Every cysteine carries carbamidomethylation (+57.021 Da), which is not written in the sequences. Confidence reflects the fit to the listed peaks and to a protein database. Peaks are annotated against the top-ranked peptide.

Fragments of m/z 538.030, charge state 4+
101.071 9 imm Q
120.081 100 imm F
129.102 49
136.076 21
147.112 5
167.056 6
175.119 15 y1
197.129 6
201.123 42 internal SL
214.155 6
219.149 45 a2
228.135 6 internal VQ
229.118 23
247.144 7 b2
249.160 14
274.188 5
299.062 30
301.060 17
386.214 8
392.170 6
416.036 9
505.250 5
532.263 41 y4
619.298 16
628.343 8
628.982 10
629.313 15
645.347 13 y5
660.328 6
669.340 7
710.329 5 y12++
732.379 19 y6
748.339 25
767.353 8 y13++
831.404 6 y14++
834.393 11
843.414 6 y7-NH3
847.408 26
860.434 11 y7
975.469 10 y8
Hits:
1) FVQLKNNSDKDQSLGNWR, probability 90%
Theoretical neutral mass: 2148.0712 Da
Intensity explained: 51%
Bonds covered: 10 of 17
Protein's organism: Homo sapiens

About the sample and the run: Species of origin: Homo sapiens. The peptides result from digestion with trypsin. Fragmented by HCD.